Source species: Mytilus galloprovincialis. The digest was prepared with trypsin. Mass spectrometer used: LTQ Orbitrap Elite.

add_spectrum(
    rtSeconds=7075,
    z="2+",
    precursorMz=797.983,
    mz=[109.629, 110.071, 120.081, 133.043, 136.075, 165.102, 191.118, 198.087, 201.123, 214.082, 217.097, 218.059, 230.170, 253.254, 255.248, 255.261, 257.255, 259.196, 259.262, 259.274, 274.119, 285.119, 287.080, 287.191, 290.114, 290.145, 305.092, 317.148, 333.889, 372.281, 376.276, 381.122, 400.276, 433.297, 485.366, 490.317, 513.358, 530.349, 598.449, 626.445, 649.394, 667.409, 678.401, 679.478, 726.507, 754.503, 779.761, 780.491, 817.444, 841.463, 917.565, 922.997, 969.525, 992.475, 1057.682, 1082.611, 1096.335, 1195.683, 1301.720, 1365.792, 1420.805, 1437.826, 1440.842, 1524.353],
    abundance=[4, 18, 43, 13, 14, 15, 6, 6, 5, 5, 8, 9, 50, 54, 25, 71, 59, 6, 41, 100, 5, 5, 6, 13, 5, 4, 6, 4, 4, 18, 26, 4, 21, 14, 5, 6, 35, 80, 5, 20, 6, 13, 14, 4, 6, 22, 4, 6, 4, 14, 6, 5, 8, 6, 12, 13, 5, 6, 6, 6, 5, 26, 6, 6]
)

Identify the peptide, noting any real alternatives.
(tmt)-GILLQYSTNK(tmt)
Match probability: 99%

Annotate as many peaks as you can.
136.075: immonium Y
230.170: intact tag
259.196: a1
287.191: b1
372.281: a2
376.276: y1
400.276: b2
485.366: a3
490.317: y2
513.358: b3
598.449: a4
626.445: b4
678.401: y4
726.507: a5
754.503: b5
841.463: y5
917.565: b6
969.525: y6
1082.611: y7
1195.683: y8

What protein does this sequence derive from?
Reelin (MGAL_10B036590, A0A8B6HAQ7), residues 3135 to 3144.